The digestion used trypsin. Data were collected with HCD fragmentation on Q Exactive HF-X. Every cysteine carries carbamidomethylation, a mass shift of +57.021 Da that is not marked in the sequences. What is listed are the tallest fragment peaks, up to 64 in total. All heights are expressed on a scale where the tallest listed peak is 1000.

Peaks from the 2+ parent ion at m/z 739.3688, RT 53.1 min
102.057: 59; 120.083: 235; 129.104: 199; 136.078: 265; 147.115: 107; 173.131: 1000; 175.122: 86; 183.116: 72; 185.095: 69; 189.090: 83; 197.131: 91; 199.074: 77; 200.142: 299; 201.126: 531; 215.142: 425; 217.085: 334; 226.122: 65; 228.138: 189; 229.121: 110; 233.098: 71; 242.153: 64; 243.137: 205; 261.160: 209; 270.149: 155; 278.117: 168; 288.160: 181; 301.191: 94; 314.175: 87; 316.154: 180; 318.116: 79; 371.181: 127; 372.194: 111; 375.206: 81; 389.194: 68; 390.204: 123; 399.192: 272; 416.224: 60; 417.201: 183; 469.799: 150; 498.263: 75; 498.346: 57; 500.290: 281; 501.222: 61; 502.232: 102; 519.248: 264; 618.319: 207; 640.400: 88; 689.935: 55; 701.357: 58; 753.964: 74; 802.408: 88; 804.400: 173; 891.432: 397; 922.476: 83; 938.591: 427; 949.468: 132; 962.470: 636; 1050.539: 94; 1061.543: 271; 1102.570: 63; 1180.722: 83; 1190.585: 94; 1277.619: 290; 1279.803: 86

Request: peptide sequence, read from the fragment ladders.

Given a precursor m/z of 739.3688 and a charge of 2+, the neutral mass equals 1476.723 Da.

Beginning at water plus a proton (19.018), read the y ions from the C-terminus:
y1 147.115: +128.097 = K
y2 261.160: +114.045 = N
y3 390.204: +129.044 = E
y4 519.248: +129.044 = E
y5 618.319: +99.071 = V
y6 804.400: +186.081 = W
y7 891.432: +87.032 = S
y8 962.470: +71.038 = A
y9 1061.543: +99.073 = V
y10 1190.585: +129.042 = E
y11 1277.619: +87.034 = S
Remainder from the last y ion to MH+: 200.11 = perhaps L/I + S, or T + V (order unknown)

b series, N-terminal end first, starting from the mass of a proton (1.007):
b2 201.126: +200.119 = perhaps L/I + S, or T + V (order unknown)
b3 288.160: +87.034 = S
b4 417.201: +129.041 = E

These steps get as far as {200.119}SEVASWVEENK, leaving the gaps open.

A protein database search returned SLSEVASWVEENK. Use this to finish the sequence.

Gap 200.119 -> SL (200.116)
The whole peptide comes to 1476.710 Da, against 1476.723 measured.

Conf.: 90%
What each peak is: 102.06 = E immonium; 129.10 = y1-H2O; 147.12 = y1; 173.13 = a2; 183.12 = b2-H2O; 189.09 = int. SE-CO; 199.07 = int. SE-H2O; 201.13 = b2; 217.09 = int. SE; 229.12 = int. EV; 261.16 = y2; 270.15 = b3-H2O; 288.16 = b3; 316.15 = int. SEV; 372.19 = y3-H2O; 390.20 = y3; 399.19 = b4-H2O; 417.20 = b4; 498.26 = b5-H2O; 519.25 = y4; 618.32 = y5; 804.40 = y6; 891.43 = y7; 962.47 = y8; 1061.54 = y9; 1190.59 = y10; 1277.62 = y11